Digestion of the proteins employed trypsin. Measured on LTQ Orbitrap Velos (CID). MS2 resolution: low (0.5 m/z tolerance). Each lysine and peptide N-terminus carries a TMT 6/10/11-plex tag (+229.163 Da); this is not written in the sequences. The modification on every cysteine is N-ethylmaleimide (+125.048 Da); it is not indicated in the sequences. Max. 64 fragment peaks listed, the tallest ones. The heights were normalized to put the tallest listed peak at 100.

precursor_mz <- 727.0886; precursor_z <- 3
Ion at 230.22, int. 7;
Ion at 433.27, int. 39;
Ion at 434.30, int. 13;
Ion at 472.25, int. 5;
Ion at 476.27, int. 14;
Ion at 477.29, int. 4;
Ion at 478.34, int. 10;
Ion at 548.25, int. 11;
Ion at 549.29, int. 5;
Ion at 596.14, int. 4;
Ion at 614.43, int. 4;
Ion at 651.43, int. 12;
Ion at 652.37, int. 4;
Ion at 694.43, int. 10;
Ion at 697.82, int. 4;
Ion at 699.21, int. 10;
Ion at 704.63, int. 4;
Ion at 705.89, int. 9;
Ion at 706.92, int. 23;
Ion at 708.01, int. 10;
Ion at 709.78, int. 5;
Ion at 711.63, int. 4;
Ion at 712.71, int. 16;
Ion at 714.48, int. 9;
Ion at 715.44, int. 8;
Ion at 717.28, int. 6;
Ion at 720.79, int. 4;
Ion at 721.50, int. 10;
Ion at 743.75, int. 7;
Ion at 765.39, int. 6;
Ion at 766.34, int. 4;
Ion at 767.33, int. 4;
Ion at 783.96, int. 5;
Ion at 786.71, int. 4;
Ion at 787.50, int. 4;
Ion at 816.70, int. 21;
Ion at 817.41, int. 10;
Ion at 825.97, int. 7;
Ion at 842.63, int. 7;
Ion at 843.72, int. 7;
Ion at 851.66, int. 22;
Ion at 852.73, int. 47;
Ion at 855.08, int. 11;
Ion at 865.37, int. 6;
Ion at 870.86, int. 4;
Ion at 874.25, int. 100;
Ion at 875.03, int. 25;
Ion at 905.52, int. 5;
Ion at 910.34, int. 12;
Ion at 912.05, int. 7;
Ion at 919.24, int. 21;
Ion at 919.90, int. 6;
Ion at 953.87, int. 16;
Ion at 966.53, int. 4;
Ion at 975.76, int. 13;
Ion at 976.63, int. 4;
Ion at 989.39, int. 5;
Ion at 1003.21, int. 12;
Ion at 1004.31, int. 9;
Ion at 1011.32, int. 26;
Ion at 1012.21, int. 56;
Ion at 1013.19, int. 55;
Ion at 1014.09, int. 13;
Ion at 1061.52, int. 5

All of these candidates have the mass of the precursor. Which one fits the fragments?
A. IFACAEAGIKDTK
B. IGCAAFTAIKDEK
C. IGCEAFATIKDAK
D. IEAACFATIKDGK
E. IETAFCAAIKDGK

It is D, IEAACFATIKDGK.

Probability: 99%
Assignments: 433.27 y2 | 434.30 y2 M+1 | 472.25 b2 | 548.25 y3 | 549.29 y3 M+1 | 614.43 b4 | 816.70 b10(2+) | 874.25 b11(2+) | 905.52 y4 | 919.24 y12(2+) | 989.39 b6